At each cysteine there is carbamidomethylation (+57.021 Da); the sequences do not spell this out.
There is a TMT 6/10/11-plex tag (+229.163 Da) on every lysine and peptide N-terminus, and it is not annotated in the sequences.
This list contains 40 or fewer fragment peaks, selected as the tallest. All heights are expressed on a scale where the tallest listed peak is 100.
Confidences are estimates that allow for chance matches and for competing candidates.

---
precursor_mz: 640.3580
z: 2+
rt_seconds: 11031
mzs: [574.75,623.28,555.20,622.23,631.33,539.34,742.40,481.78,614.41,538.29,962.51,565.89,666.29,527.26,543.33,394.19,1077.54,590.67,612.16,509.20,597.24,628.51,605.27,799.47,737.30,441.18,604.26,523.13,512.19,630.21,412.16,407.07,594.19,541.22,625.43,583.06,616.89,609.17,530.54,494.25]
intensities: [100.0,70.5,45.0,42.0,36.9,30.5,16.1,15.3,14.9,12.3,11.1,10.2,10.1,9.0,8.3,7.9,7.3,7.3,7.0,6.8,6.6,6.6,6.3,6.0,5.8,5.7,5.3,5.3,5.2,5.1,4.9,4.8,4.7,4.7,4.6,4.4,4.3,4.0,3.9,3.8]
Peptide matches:
1. VTIAQGYDAL	almost certain
PTMs: only the fixed ones
Chemical formula: C55[13C]4H95N12[15N]O18
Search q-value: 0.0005
Protein match: proton-translocating NAD(P)(+) transhydrogenase (Nnt, A0A8I6A0P0)
Position in protein: 238-247
Organism: Rattus norvegicus
Neutral mass: 1278.701 Da
Specificity: one end was not made by the enzyme
Residues whose order the peaks leave open: V1-I3, A9-L10
Peak labels:
412.16  b2-H2O
538.29  y5
543.33  b3
614.41  b4
631.33  prec-H2O^2
666.29  y6
737.30  y7
742.40  b5
799.47  b6
962.51  b7
1077.54  b8

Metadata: Sampled organism(s): Rattus norvegicus. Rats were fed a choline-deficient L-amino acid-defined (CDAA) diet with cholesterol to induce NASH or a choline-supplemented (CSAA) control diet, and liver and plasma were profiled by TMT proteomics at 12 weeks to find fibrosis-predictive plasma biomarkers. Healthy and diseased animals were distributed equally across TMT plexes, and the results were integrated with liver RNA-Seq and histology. Liver homogenised, or plasma depleted of six abundant proteins; SDS denaturation, TCEP/iodoacetamide, acetone precipitation, trypsin/LysC digest, TMT labelling, high-pH reversed-phase fractionation into 8 fractions; nanoLC C18 75 cm, Orbitrap Fusion Lumos SPS-MS3. Experimental condition: strain: Han Wistar (RjHan:WI); time: 12 weeks on diet; diet: CDAA and CSAA animals mixed in one TMT plex. enzyme=trypsin. MS instrument: Orbitrap Fusion Lumos | fragmentation: CID. Fragment m/z values are accurate only to about 0.5.